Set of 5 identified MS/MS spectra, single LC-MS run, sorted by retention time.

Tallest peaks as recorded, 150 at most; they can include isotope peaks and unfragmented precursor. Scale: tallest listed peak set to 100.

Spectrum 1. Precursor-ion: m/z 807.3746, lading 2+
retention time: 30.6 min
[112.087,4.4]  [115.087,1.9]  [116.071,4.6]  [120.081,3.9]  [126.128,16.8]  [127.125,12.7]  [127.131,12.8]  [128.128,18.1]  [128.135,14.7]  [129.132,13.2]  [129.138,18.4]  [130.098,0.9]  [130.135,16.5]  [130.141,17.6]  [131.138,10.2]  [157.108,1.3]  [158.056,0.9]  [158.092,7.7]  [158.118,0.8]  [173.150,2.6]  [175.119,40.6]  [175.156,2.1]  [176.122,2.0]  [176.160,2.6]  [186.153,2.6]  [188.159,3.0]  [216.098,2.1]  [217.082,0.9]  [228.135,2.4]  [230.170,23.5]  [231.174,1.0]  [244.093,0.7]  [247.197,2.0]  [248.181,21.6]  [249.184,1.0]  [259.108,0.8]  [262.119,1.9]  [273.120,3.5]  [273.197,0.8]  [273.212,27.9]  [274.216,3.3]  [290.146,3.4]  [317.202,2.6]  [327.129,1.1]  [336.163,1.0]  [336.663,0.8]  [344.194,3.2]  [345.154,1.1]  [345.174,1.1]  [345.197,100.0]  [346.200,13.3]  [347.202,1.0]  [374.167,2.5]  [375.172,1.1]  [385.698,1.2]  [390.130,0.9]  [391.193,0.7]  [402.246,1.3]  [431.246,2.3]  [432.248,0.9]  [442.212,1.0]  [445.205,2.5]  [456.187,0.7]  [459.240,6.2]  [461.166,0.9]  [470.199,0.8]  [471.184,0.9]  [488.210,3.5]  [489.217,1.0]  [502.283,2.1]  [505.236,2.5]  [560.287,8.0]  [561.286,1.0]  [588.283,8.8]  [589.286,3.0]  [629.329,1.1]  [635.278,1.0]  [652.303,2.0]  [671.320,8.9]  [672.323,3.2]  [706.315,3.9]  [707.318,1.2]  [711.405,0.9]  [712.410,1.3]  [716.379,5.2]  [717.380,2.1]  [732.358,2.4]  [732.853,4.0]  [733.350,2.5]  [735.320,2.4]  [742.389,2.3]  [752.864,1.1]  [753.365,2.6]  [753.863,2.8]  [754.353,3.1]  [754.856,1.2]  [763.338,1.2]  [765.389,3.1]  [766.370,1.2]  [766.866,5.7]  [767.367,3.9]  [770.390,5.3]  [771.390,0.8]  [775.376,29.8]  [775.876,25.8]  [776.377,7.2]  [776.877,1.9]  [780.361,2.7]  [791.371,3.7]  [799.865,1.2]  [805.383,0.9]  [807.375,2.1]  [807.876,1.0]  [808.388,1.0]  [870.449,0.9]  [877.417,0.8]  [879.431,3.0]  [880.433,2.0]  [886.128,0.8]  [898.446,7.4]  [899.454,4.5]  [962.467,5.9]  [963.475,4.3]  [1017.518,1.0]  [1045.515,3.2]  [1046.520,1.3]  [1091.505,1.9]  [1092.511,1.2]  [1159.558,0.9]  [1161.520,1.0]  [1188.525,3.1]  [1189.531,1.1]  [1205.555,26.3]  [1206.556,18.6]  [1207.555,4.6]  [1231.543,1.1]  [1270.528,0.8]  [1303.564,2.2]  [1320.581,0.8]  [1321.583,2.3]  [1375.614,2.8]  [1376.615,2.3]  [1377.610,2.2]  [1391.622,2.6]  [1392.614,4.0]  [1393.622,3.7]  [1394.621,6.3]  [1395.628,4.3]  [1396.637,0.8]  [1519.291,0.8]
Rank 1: (tmt)-N(deam)NEM(ox)VQFNTDR
Match probability: 98%
Mods: a TMT 6/10/11-plex tag on the N-terminus, deamidation on N1 and oxidation on M4
Molecular formula: C63[13C]4H105N18[15N]O25S
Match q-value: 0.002
Organism: Mus musculus
Assigned peaks:
| m/z | ion |
|---|---|
| 345.197 | b1 |
| 175.119 | y1 |
| 775.376 | prec-CH4SO^2 |
| 1205.555 | b8-H2O |
| 775.876 | prec-CH4SO^2+i |
| 230.170 | tag ion |
| 1206.556 | b8-H2O+i |
| 129.138 | tag reporter |
| 128.128 | tag reporter |
| 130.141 | tag reporter |
| 126.128 | tag reporter |
| 130.135 | tag reporter |
| 128.135 | tag reporter |
| 346.200 | b1+i |
| 129.132 | tag reporter |
| 127.131 | tag reporter |
| 127.125 | tag reporter |
| 131.138 | tag reporter |
| 671.320 | b4-CH4SO |
| 588.283 | b3 |
| 560.287 | a3 |
| 158.092 | y1-NH3 |
| 898.446 | b6-CH4SO |
| 776.377 | prec-CH4SO^2+2i |
| 459.240 | b2 |
| 962.467 | y8-CH4SO |
| 770.390 | b5-CH4SO |
| 1207.555 | b8-H2O+2i |
| 899.454 | b6-CH4SO+i |
| 112.087 | immonium R-NH3 |
| 963.475 | y8-CH4SO+i |
| 120.081 | immonium F |
| 488.210 | y4-NH3 |
| 273.120 | y2-NH3 |
| 290.146 | y2 |
| 1045.515 | b7-CH4SO |
| 672.323 | b4-CH4SO+i |
| 589.286 | b3+i |
| 879.431 | y7 |
| 780.361 | y6 |
| 317.202 | a1 |
| 374.167 | y3-NH3 |
| 505.236 | y4 |
| 228.135 | internal VQ |
| 735.320 | b4 |
| 431.246 | a2 |
| 807.375 | prec^2 |
| 216.098 | internal NT |
| 880.433 | y7+i |
| 652.303 | y5 |
| 176.122 | y1+i |
| 1091.505 | b7-H2O |
| 262.119 | internal FN |
| 776.877 | prec-CH4SO^2+3i |
| 157.108 | y1-H2O |
| 1046.520 | b7-CH4SO+i |
| 707.318 | a4 |
| 763.338 | y6-NH3 |
| 1092.511 | b7-H2O+i |
| 375.172 | internal M(ox)VQ |
| 231.174 | tag ion+i |
| 347.202 | b1+2i |
| 807.876 | prec^2+i |
| 489.217 | y4-NH3+i |
| 561.286 | a3+i |
| 635.278 | y10^2 |
| 442.212 | b2-NH3 |
| 1159.558 | b8-CH4SO |
| 217.082 | internal TD |
| 432.248 | a2+i |
| 771.390 | b5-CH4SO+i |
| 244.093 | internal NE |
| 391.193 | y3 |

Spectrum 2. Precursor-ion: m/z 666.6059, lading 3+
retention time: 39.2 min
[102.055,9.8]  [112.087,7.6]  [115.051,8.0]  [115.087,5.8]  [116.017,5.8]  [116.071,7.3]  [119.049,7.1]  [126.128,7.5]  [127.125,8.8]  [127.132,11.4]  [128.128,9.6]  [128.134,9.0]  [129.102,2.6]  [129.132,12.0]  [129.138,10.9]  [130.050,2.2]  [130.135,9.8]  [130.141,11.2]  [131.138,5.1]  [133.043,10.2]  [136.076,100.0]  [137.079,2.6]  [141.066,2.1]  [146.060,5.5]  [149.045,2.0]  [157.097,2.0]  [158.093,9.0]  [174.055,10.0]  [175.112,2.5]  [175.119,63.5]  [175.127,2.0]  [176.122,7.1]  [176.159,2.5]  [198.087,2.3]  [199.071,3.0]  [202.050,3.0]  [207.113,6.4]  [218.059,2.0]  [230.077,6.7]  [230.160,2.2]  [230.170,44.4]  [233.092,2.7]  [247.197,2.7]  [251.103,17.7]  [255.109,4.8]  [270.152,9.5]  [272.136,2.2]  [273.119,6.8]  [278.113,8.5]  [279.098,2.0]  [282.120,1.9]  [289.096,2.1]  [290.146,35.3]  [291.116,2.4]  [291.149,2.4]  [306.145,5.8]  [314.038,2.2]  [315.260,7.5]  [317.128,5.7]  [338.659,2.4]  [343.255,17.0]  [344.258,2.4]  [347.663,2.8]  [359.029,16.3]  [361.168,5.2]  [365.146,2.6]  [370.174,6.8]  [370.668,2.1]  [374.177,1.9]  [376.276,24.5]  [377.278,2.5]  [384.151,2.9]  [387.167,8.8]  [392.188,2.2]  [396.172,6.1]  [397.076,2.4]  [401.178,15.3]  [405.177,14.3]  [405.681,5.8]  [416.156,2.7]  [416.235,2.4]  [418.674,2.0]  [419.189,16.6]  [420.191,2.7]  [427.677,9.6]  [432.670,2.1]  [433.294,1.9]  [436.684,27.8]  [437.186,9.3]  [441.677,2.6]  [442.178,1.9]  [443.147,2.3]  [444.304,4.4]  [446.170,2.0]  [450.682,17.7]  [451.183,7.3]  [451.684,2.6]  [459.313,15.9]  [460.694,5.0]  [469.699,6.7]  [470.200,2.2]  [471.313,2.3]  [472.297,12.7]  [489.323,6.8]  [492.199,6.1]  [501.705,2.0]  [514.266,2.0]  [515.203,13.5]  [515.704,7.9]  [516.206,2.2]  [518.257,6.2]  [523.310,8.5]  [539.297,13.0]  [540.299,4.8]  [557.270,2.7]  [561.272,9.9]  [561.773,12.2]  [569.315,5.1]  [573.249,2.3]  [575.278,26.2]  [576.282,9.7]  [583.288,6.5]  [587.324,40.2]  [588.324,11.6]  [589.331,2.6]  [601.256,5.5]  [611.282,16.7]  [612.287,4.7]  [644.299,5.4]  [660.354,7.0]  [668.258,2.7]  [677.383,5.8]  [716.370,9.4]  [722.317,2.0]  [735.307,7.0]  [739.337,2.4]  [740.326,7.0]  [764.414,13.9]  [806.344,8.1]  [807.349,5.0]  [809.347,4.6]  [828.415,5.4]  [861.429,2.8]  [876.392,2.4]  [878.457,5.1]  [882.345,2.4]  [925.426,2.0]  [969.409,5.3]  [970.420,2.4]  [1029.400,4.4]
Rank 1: (tmt)-LEDEC(cam)EYAC(cam)GVEDR with an aluminium ion in place of three protons (+23.958 Da) (unlocalised)
Match probability: 90%
Organism: Mus musculus
Assigned peaks:
| m/z | ion |
|---|---|
| 136.076 | immonium Y |
| 175.119 | y1 |
| 230.170 | tag ion |
| 290.146 | y2 |
| 575.278 | y5 |
| 343.255 | b1 |
| 611.282 | b3 |
| 419.189 | y3 |
| 401.178 | y3-H2O |
| 472.297 | b2 |
| 129.132 | tag reporter |
| 127.132 | tag reporter |
| 130.141 | tag reporter |
| 129.138 | tag reporter |
| 133.043 | immonium C(cam) |
| 130.135 | tag reporter |
| 102.055 | immonium E |
| 576.282 | y5+i |
| 128.128 | tag reporter |
| 158.093 | y1-NH3 |
| 128.134 | tag reporter |
| 127.125 | tag reporter |
| 806.344 | y7 |
| 112.087 | immonium R-NH3 |
| 126.128 | tag reporter |
| 315.260 | a1 |
| 176.122 | y1+i |
| 735.307 | y6 |
| 740.326 | b4 |
| 273.119 | y2-NH3 |
| 583.288 | a3 |
| 518.257 | y4 |
| 317.128 | internal C(cam)GV |
| 969.409 | y8 |
| 131.138 | tag reporter |
| 807.349 | y7+i |
| 612.287 | b3+i |
| 444.304 | a2 |
| 1029.400 | b6 |
| 420.191 | y3+i |
| 557.270 | y5-H2O |
| 137.079 | immonium Y+i |
| 344.258 | b1+i |
| 882.345 | b5-H2O |
| 970.420 | y8+i |
| 291.149 | y2+i |
| 272.136 | y2-H2O |
| 289.096 | internal AC(cam)G |
| 446.170 | internal C(cam)GVE |
| 722.317 | b4-H2O |

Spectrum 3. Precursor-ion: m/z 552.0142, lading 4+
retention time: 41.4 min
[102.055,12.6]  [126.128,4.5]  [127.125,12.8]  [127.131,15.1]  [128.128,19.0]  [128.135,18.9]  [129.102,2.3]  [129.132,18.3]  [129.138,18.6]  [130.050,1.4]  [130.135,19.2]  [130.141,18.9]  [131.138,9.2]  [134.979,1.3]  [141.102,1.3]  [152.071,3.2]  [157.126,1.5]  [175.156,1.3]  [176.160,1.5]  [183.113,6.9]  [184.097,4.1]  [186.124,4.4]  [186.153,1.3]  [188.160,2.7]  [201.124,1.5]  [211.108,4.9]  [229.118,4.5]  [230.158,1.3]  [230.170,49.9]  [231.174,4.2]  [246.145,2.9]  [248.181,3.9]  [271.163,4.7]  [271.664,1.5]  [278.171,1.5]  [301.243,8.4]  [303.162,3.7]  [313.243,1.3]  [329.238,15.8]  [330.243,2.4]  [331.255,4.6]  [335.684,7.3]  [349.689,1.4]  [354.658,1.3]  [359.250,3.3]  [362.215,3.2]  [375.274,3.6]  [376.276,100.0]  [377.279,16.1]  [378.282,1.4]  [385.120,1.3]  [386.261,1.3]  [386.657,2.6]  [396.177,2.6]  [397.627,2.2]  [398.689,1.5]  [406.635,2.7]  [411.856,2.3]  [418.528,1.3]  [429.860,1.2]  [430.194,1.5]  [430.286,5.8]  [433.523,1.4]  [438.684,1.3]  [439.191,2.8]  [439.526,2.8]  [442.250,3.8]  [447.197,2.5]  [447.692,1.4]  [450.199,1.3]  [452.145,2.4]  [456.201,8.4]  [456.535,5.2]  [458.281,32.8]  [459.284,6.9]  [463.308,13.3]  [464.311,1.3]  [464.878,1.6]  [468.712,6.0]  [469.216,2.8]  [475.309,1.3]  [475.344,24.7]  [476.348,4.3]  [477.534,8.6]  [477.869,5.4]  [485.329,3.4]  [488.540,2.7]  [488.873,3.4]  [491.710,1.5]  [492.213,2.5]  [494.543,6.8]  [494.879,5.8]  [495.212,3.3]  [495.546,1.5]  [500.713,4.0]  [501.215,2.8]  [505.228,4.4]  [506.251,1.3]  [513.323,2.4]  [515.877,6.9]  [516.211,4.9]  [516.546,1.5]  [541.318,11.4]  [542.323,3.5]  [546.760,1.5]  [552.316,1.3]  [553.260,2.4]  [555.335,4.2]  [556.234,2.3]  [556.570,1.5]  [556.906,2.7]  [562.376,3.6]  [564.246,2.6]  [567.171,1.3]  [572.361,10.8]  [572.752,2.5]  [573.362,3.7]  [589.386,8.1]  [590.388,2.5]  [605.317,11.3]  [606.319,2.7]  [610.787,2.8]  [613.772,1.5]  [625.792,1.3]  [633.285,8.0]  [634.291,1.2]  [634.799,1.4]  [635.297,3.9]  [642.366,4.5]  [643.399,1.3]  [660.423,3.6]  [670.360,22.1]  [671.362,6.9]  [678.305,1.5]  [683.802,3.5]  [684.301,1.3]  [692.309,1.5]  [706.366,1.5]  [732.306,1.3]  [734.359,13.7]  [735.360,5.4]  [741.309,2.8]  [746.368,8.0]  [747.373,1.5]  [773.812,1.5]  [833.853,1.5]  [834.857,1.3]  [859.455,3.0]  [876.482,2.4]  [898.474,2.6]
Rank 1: (tmt)-VEM(ox)EVEVSEDDANVK(tmt) and a calcium ion in place of two protons (+37.947 Da), position not fixed by the fragments
Match probability: 90%
Organism: Mus musculus
Assigned peaks:
| m/z | ion |
|---|---|
| 376.276 | y1 |
| 230.170 | tag ion |
| 458.281 | b2 |
| 475.344 | y2 |
| 670.360 | b4-CH4SO |
| 130.135 | tag reporter |
| 128.128 | tag reporter |
| 128.135 | tag reporter |
| 130.141 | tag reporter |
| 129.138 | tag reporter |
| 129.132 | tag reporter |
| 377.279 | y1+i |
| 329.238 | b1 |
| 127.131 | tag reporter |
| 734.359 | b4 |
| 127.125 | tag reporter |
| 102.055 | immonium E |
| 541.318 | b3-CH4SO |
| 605.317 | b3 |
| 572.361 | y3-NH3 |
| 131.138 | tag reporter |
| 301.243 | a1 |
| 456.201 | y6-NH3^2 |
| 589.386 | y3 |
| 459.284 | b2+i |
| 671.362 | b4-CH4SO+i |
| 430.286 | a2 |
| 735.360 | b4+i |
| 211.108 | internal EV-H2O |
| 126.128 | tag reporter |
| 229.118 | internal EV |
| 476.348 | y2+i |
| 231.174 | tag ion+i |
| 573.362 | y3-NH3+i |
| 660.423 | y4 |
| 542.323 | b3-CH4SO+i |
| 359.250 | y1-NH3 |
| 606.319 | b3+i |
| 898.474 | b6-CH4SO |
| 564.246 | y8-NH3^2 |
| 590.388 | y3+i |
| 572.752 | y8^2 |
| 330.243 | b1+i |
| 398.689 | y5-NH3^2 |
| 706.366 | a4 |
| 613.772 | y9-NH3^2 |
| 201.124 | internal EV-CO |
| 378.282 | y1+2i |
| 643.399 | y4-NH3 |

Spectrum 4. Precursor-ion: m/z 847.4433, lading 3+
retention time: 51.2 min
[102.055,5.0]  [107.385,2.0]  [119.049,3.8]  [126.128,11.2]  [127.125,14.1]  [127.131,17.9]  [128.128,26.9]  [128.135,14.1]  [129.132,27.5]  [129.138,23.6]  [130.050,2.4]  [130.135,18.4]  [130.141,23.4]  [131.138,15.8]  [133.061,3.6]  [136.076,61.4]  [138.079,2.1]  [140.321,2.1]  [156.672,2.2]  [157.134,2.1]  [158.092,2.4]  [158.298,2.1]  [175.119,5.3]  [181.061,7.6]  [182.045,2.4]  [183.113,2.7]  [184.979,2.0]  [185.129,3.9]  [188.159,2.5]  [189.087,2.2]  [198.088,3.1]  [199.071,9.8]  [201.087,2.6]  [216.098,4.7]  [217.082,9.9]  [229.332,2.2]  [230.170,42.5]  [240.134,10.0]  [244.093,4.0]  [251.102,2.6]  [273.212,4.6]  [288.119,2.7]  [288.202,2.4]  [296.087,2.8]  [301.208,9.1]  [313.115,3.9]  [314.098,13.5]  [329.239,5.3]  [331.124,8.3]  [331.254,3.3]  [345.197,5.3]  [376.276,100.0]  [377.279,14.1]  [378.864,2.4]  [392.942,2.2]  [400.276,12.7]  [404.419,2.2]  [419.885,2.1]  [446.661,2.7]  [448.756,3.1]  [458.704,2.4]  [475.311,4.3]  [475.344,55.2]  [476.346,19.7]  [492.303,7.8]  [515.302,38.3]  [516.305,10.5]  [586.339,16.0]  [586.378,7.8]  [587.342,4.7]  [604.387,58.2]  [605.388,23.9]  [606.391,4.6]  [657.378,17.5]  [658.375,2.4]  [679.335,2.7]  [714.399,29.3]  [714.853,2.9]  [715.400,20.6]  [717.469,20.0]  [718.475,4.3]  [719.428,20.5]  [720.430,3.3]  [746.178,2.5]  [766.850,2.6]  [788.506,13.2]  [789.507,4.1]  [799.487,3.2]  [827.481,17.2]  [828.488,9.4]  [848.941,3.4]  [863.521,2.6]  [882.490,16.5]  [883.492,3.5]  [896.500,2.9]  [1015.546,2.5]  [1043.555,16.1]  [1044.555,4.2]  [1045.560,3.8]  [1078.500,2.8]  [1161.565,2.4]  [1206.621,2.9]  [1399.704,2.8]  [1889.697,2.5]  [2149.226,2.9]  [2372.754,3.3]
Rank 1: (tmt)-AVN(deam)AAGLSEYSQDSEAIEVK(tmt)
Match probability: 99%
Mods: a TMT 6/10/11-plex tag on the N-terminus, deamidation on N3 and a TMT 6/10/11-plex tag on K20
Molecular formula: C104[13C]8H180N24[15N]2O40
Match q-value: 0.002
Organism: Mus musculus
Assigned peaks:
| m/z | ion |
|---|---|
| 376.276 | y1 |
| 136.076 | immonium Y |
| 604.387 | y3 |
| 475.344 | y2 |
| 230.170 | tag ion |
| 515.302 | b3 |
| 714.399 | b6 |
| 129.132 | tag reporter |
| 128.128 | tag reporter |
| 605.388 | y3+i |
| 129.138 | tag reporter |
| 130.141 | tag reporter |
| 715.400 | b6+i |
| 717.469 | y4 |
| 476.346 | y2+i |
| 130.135 | tag reporter |
| 127.131 | tag reporter |
| 657.378 | b5 |
| 827.481 | b7 |
| 1043.555 | b9 |
| 586.339 | b4 |
| 131.138 | tag reporter |
| 127.125 | tag reporter |
| 377.279 | y1+i |
| 128.135 | tag reporter |
| 788.506 | y5 |
| 400.276 | b2 |
| 126.128 | tag reporter |
| 516.305 | b3+i |
| 217.082 | internal SE |
| 199.071 | internal SE-H2O |
| 828.488 | b7+i |
| 301.208 | b1 |
| 331.124 | internal SQD |
| 586.378 | y3-H2O |
| 102.055 | immonium E |
| 216.098 | internal SQ |
| 587.342 | b4+i |
| 273.212 | a1 |
| 606.391 | y3+2i |
| 718.475 | y4+i |
| 1044.555 | b9+i |
| 789.507 | y5+i |
| 244.093 | internal QD |
| 313.115 | internal SQD-H2O |
| 185.129 | internal AI |
| 1045.560 | b9+2i |
| 799.487 | a7 |
| 198.088 | internal SQ-H2O |
| 896.500 | b8-H2O |
| 1206.621 | b10 |
| 288.119 | internal SEA |
| 201.087 | internal EA |
| 251.102 | internal YS |
| 658.375 | b5+i |
| 189.087 | internal SE-CO |
| 157.134 | internal AI-CO |

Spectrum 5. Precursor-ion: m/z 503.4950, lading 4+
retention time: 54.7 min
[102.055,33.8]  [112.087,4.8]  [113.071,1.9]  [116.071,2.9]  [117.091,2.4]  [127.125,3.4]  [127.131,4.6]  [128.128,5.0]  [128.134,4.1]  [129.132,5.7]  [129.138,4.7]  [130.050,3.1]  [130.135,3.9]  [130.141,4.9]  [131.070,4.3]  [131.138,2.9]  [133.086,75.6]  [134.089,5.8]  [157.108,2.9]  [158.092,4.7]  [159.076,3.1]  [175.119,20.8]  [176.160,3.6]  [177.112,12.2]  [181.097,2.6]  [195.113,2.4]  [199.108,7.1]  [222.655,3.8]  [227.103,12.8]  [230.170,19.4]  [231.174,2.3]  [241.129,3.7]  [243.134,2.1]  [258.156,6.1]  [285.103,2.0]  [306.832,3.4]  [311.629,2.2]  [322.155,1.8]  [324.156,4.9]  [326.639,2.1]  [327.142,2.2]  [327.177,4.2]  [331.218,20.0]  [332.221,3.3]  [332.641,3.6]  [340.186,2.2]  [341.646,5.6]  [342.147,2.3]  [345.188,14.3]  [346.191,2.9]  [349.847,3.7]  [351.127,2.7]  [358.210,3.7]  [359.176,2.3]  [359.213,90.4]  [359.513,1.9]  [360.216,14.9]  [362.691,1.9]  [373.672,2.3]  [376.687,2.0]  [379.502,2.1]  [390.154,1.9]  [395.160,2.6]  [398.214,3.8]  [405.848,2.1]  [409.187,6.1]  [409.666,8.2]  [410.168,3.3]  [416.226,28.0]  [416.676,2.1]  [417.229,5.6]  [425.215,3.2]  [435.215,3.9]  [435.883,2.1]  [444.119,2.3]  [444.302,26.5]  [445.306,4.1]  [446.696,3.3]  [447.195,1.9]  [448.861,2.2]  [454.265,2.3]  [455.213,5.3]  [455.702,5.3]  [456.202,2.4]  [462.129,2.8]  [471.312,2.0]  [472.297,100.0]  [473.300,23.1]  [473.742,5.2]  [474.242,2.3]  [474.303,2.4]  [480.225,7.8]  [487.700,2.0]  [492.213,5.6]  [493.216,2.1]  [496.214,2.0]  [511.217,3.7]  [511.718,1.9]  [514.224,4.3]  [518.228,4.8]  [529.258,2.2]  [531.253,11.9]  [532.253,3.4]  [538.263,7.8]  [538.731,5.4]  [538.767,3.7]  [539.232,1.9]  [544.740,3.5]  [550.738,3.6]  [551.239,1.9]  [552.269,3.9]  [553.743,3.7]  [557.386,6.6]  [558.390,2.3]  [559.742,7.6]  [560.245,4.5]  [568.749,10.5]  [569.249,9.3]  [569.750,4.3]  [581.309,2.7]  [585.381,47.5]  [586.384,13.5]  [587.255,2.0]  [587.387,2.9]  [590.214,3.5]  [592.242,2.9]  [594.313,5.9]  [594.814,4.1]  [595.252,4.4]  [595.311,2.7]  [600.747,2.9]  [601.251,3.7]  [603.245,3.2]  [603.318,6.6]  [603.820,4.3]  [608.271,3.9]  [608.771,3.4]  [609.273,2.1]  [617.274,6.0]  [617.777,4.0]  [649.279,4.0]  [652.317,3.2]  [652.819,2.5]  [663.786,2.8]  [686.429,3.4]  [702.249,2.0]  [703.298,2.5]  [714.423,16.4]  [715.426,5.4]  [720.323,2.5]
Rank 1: (tmt)-EILEPPEIDLDASM(ox)R with a calcium ion in place of two protons (+37.947 Da); the site is not settled
Match probability: 90%
Organism: Mus musculus
Assigned peaks:
| m/z | ion |
|---|---|
| 472.297 | b2 |
| 359.213 | b1 |
| 585.381 | b3 |
| 102.055 | immonium E |
| 416.226 | y4-CH4SO |
| 444.302 | a2 |
| 473.300 | b2+i |
| 175.119 | y1 |
| 331.218 | a1 |
| 230.170 | tag ion |
| 714.423 | b4 |
| 360.216 | b1+i |
| 345.188 | y3-CH4SO |
| 586.384 | b3+i |
| 227.103 | internal EP |
| 531.253 | y5-CH4SO |
| 568.749 | y10-CH4SO^2 |
| 569.249 | y10-CH4SO^2+i |
| 480.225 | y4 |
| 199.108 | internal EP-CO |
| 557.386 | a3 |
| 258.156 | y2-CH4SO |
| 409.187 | y3 |
| 617.274 | y11-CH4SO^2 |
| 129.132 | tag reporter |
| 417.229 | y4-CH4SO+i |
| 715.426 | b4+i |
| 455.702 | y8-CH4SO^2 |
| 128.128 | tag reporter |
| 130.141 | tag reporter |
| 324.156 | internal EPP |
| 112.087 | immonium R-NH3 |
| 158.092 | y1-NH3 |
| 129.138 | tag reporter |
| 127.131 | tag reporter |
| 595.252 | y5 |
| 569.750 | y10-CH4SO^2+2i |
| 445.306 | a2+i |
| 128.134 | tag reporter |
| 617.777 | y11-CH4SO^2+i |
| 649.279 | y11^2 |
| 130.135 | tag reporter |
| 601.251 | y10^2+i |
| 590.214 | internal PPEID(ca) |
| 686.429 | a4 |
| 127.125 | tag reporter |
| 532.253 | y5-CH4SO+i |
| 332.221 | a1+i |
| 159.076 | internal AS |
| 131.138 | tag reporter |
| 157.108 | y1-H2O |
| 587.387 | b3+2i |
| 346.191 | y3-CH4SO+i |
| 600.747 | y10^2 |
| 703.298 | internal PPEID(ca)L |
| 195.113 | internal PP |
| 456.202 | y8-CH4SO^2+i |
| 474.303 | b2+2i |
| 231.174 | tag ion+i |
| 558.390 | a3+i |
| 340.186 | internal LEP |
| 243.134 | internal LE |
| 487.700 | y8^2 |
| 322.155 | y2 |

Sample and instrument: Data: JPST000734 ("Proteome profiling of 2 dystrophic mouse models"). Origin (species): Mus musculus. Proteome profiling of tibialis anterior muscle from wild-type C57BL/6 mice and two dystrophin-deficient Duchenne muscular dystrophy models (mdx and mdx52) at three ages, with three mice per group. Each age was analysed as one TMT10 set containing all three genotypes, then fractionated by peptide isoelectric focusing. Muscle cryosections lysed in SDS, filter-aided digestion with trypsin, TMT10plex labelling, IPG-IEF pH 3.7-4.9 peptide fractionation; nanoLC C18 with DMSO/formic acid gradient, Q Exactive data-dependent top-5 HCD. Conditions of this sample: strain: C57BL/6 background; material: tibialis anterior muscle; health: mixed: healthy and Duchenne muscular dystrophy models; time: 16 weeks of age; multiplexed genotypes: wild type, mdx, mdx52 (3 mice each); fraction: IEF fraction 02. Digested with trypsin. MS instrument: Q Exactive | fragmentation: HCD.